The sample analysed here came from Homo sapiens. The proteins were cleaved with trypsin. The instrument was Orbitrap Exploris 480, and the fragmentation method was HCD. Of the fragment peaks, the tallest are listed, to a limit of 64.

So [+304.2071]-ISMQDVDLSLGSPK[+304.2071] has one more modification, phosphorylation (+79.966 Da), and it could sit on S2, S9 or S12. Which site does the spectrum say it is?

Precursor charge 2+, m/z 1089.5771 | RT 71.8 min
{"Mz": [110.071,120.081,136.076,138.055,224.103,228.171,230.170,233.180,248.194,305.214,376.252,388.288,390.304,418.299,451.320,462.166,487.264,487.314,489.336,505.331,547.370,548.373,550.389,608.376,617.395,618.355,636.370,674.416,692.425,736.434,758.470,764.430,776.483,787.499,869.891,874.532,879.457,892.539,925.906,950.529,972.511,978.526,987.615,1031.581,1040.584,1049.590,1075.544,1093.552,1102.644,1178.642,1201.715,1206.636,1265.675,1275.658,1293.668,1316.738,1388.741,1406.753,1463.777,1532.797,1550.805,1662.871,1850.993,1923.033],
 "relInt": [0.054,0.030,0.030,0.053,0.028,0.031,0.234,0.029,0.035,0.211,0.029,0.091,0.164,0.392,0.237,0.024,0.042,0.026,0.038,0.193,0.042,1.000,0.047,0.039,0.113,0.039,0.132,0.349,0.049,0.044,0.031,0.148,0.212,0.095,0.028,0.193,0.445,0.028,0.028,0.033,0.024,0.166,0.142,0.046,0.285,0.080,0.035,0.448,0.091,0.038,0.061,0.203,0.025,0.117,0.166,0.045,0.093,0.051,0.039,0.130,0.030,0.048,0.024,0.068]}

The site turns out to be S12: [+304.2071]-ISMQDVDLSLGS[+79.9663]PK[+304.2071]. The ions b9 at 1293.668, b10 at 1406.753 and b11 at 1463.777 fit S12 and not S9. Ion evidence (b5 at 879.457, b7 at 1093.552 and b8 at 1206.636) fits S12, not S2.

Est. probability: 99%
Ion assignments: y2 (548.373) | b7 (1093.552) | b5 (879.457) | b1 (418.299) | y4-98 (674.416) | parent-98^2 (1040.584) | y1 (451.320) | cleaved tag (305.214) | b8 (1206.636) | y6-98 (874.532) | b2 (505.331) | b6 (978.526) | b9 (1293.668) | a1 (390.304) | b4 (764.430) | y7-98 (987.615) | b3 (636.370) | b12-98 (1532.797) | b9-18 (1275.658) | y3-98 (617.395) | y5-98 (787.499) | b10-18 (1388.741) | y8-98 (1102.644) | y9-98 (1201.715) | b10 (1406.753) | y13-98 (1662.871) | y10-98 (1316.738) | a4 (736.434) | a3 (608.376) | b3-18 (618.355) | b11 (1463.777) | a8 (1178.642) | b7-18 (1075.544) | a6 (950.529) | a9 (1265.675) | int SMQD (462.166) | y6 (972.511)